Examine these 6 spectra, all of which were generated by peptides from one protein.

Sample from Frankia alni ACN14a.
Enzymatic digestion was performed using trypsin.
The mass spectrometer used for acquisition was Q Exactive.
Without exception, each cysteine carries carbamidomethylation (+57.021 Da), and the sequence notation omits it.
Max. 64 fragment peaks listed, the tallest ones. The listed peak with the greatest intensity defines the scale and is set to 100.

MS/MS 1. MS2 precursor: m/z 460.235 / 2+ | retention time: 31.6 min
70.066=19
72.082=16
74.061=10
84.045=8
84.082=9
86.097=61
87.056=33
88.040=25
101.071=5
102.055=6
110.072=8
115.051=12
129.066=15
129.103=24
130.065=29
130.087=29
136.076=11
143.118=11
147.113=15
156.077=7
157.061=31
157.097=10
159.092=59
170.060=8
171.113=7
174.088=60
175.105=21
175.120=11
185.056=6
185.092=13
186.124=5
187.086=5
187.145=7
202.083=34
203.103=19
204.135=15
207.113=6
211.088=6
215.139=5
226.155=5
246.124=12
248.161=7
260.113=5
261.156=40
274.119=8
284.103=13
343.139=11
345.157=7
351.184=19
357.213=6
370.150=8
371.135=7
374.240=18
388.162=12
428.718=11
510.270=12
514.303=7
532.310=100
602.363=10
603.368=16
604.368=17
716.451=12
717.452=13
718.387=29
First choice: NSWASLGGK (prob. 0.99)
Fragment ions: y1 +K at 147.113; y2 +G at 204.135; y3 +G at 261.156; y4 +L at 374.240; y6 +AS at 532.310; y7 +W at 718.387; b2 +NS at 202.083; b3 +W at 388.162; y1-H2O at 129.103; y1-NH3 at 130.087; y2-H2O at 186.124; y4-NH3 at 357.213; y6-H2O at 514.303; y7-NH3^2+ at 351.184; b2-NH3 at 185.056; b3-H2O at 370.150; b3-NH3 at 371.135; a1 at 87.056; a2 at 174.088; int(GG) at 115.051; int(LG-CO) at 143.118; int(LG) at 171.113; int(SW-CO) at 246.124; int(SW) at 274.119; int(SWA) at 345.157; immonium K-NH3 at 84.082; immonium L/I at 86.097; immonium W at 159.092

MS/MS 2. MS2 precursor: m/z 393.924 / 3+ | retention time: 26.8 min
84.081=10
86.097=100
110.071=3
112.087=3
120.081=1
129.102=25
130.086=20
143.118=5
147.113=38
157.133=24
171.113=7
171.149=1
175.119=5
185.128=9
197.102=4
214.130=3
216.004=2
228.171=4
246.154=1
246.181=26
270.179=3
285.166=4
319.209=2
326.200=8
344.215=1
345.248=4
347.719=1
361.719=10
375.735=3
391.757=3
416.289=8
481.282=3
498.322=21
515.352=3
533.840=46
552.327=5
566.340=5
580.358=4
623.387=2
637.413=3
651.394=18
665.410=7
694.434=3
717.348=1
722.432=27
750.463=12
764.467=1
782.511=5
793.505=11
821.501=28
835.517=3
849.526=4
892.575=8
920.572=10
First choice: LAGRPAVVAVVK (prob. 0.99)
Fragment ions: y1 +K at 147.113; y2 +V at 246.181; y3 +V at 345.248; y4 +A at 416.289; y5 +V at 515.352; y8 +PAV at 782.511; y8^2+ at 391.757; y10^2+ +GR at 498.322; y11^2+ +A at 533.840; b2 +LA at 185.128; b6 at 566.340; b7 +V at 665.410; b9 +VA at 835.517; y1-H2O at 129.102; y1-NH3 at 130.086; y2-H2O at 228.171; a2 at 157.133; a7 at 637.413; int(AV-CO) at 143.118; int(AV) at 171.113; int(GR) at 214.130; int(AVV) at 270.179; int(AGR) at 285.166; immonium K-NH3 at 84.081; immonium L/I at 86.097; immonium R-NH3 at 112.087

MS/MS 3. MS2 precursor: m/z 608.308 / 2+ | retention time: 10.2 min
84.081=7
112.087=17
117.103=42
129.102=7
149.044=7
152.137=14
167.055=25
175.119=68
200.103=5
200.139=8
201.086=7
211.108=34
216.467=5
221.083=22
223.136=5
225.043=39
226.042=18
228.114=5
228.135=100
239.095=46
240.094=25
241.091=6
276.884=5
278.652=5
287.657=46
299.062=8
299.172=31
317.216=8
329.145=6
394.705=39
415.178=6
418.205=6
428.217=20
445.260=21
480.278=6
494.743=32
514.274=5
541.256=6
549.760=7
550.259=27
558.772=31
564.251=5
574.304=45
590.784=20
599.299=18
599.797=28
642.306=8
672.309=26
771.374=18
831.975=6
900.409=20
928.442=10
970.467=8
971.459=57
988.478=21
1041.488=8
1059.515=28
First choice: VQAEVDENRR (prob. 0.99)
Fragment ions: y1 +R at 175.119; y3 +NR at 445.260; y4 +E at 574.304; y6^2+ +VD at 394.705; y8 +AE at 988.478; y8^2+ at 494.743; y9^2+ +Q at 558.772; b2 +VQ at 228.135; b3 +A at 299.172; b4 +E at 428.217; b6 +VD at 642.306; b9 +ENR at 1041.488; y5-NH3 at 672.309; y6-NH3 at 771.374; y7-NH3 at 900.409; y8-H2O at 970.467; y8-NH3 at 971.459; y9-H2O^2+ at 549.760; y9-NH3^2+ at 550.259; b2-NH3 at 211.108; a2 at 200.139; p-H2O^2+ at 599.299; p-NH3^2+ at 599.797; int(QA) at 200.103; int(AE) at 201.086; int(QAE) at 329.145; int(AEVD) at 415.178; immonium R-NH3 at 112.087

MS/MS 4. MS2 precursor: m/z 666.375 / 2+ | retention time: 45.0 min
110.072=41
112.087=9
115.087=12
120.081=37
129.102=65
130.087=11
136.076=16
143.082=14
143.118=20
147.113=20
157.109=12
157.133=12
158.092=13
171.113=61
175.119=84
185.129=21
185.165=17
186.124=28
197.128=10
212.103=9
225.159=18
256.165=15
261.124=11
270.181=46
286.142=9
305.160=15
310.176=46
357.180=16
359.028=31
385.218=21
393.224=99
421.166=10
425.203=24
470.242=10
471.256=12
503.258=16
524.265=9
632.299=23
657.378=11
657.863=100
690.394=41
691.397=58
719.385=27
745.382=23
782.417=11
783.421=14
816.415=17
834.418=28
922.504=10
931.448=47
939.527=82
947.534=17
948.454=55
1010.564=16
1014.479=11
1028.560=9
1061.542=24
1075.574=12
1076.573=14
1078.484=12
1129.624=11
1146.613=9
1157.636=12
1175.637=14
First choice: RVEGLVGIDAFR (prob. 0.99)
Fragment ions: y1 +R at 175.119; y3 +AF at 393.224; y9 at 947.534; y10 +E at 1076.573; y11 +V at 1175.637; b3 +RVE at 385.218; b9 at 939.527; b10 +A at 1010.564; b11 +F at 1157.636; y1-H2O at 157.109; y1-NH3 at 158.092; y2-NH3 at 305.160; b9-NH3 at 922.504; p-NH3^2+ at 657.863; int(GLV) at 270.181; int(VEG) at 286.142; int(GIDA) at 357.180; immonium R-NH3 at 112.087; immonium F at 120.081
Likely interfering peptide: AALM(+15.99)DALEAAADR (2+, m/z 667.32): b2 at 143.082; b3 at 256.165; y5 at 503.258; y6 at 632.299; y7 at 745.382; y9 at 931.448; y10 at 1078.484

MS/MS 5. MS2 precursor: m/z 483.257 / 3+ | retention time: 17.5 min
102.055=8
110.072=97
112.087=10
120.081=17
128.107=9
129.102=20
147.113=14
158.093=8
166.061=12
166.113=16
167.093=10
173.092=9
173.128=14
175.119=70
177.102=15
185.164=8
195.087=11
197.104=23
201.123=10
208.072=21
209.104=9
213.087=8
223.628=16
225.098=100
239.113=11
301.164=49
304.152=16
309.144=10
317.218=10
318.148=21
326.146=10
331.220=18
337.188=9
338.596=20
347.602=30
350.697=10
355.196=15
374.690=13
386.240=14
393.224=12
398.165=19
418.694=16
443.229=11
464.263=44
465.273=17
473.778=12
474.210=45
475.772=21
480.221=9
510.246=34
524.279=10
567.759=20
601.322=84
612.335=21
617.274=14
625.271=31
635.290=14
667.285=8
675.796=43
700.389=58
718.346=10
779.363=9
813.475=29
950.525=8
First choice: SHTATHLVHAAFR (prob. 0.99)
Fragment ions: y1 +R at 175.119; y3 +AF at 393.224; y4 +A at 464.263; y5 +H at 601.322; y5^2+ at 301.164; y6 +V at 700.389; y6^2+ at 350.697; y7 +L at 813.475; y8 +H at 950.525; y8^2+ at 475.772; y11^2+ +TAT at 612.335; b2 +SH at 225.098; b3 +T at 326.146; b6 +ATH at 635.290; b6^2+ at 318.148; b7^2+ +L at 374.690; y1-NH3 at 158.093; b5-H2O at 480.221; b6-H2O at 617.274; b6-H2O^2+ at 309.144; a2 at 197.104; int(TA) at 173.092; int(HA) at 209.104; int(HT) at 239.113; immonium H at 110.072; immonium R-NH3 at 112.087; immonium F at 120.081

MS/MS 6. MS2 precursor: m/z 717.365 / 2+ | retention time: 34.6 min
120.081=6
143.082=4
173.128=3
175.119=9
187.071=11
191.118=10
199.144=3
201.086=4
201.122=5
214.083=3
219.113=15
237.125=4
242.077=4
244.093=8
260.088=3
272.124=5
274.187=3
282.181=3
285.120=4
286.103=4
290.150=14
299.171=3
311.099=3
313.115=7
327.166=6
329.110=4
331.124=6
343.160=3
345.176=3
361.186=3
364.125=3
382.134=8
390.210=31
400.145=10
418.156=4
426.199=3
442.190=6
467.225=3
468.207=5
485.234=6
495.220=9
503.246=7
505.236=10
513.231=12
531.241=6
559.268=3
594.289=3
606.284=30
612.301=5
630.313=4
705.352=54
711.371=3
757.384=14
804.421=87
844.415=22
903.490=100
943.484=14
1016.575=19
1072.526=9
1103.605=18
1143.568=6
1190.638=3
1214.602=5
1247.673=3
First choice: ADGSSIVVVTDSGAR (prob. 0.99)
Fragment ions: y1 +R at 175.119; y4 +SGA at 390.210; y5 +D at 505.236; y6 +T at 606.284; y7 +V at 705.352; y8 +V at 804.421; y9 +V at 903.490; y10 +I at 1016.575; y11 +S at 1103.605; y12 +S at 1190.638; b2 +AD at 187.071; b3 +G at 244.093; b4 +S at 331.124; b5 +S at 418.156; b6 +I at 531.241; b7 +V at 630.313; b4-H2O at 313.115; b5-H2O at 400.145; b6-H2O at 513.231; b7-H2O at 612.301; b8-H2O at 711.371; a6 at 503.246; int(SI-CO) at 173.128; int(VV) at 199.144; int(SI) at 201.122; int(DGS-H2O) at 242.077; int(DGS) at 260.088; int(GSSI) at 345.176
Likely interfering peptide: AFAAEVSPQEEVR (2+, m/z 716.86): b2 at 219.113; y2 at 274.187; b3 at 290.150; b4 at 361.186; y6 at 757.384; y7 at 844.415; y8 at 943.484; y9 at 1072.526; y10 at 1143.568; y11 at 1214.602

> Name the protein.
Alanine--tRNA ligase (alaS, Q0RF65).

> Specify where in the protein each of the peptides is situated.
VQAEVDENRR (550-559), SHTATHLVHAAFR (565-577), RVEGLVGIDAFR (696-707), LAGRPAVVAVVK (800-811), ADGSSIVVVTDSGAR (812-826), NSWASLGGK (838-846).

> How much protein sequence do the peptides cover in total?
71 of 881 amino acid residues (8%).